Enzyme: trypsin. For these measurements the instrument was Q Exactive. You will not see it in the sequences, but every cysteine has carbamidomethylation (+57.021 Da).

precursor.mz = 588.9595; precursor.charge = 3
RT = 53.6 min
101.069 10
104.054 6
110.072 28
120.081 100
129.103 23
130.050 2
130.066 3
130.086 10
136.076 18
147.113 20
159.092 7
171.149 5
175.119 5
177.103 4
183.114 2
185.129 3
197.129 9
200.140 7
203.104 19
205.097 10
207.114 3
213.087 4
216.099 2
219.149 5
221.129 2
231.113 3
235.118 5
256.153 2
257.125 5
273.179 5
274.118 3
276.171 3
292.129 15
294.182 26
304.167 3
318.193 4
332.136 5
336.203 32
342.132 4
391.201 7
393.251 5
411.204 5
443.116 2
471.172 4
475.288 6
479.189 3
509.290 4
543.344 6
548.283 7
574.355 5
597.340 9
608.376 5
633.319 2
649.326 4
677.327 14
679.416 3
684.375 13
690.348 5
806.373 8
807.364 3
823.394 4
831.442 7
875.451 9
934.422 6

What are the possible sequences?
VVHPDEEQFSGFVFK
Probability correct: 99%
Also possible: -

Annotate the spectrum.
* 147.11 = y(1)
* 294.18 = y(2)
* 393.25 = y(3)
* 197.13 = y(3)++
* 597.34 = y(5)
* 684.38 = y(6)
* 831.44 = y(7)
* 336.20 = b(3)
* 548.28 = b(5)
* 677.33 = b(6)
* 806.37 = b(7)
* 934.42 = b(8)
* 129.10 = y(1)-H2O
* 130.09 = y(1)-NH3
* 276.17 = y(2)-H2O
* 318.19 = b(3)-H2O
* 171.15 = a(2)
* 177.10 = int(GF-CO)
* 205.10 = int(GF)
* 213.09 = int(PD)
* 235.12 = int(HP)
* 274.12 = int(FSG-H2O)
* 292.13 = int(FSG)
* 304.17 = int(GFV)
* 342.13 = int(PDE)
* 391.20 = int(SGFV)
* 471.17 = int(PDEE)
* 479.19 = int(HPDE)
* 110.07 = imm. H
* 120.08 = imm. F

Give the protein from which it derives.
Peptide chain release factor 3 (prfC, A0A0B7GX67, Treponema phagedenis), residues 289 to 303.

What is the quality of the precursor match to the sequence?
The error is +2.7 ppm relative to the theoretical m/z of 588.9579.

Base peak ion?
The peak at m/z 120.081 is assigned to imm. F, which represents the immonium ion of phenylalanine.

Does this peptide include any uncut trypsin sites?
Count: 0.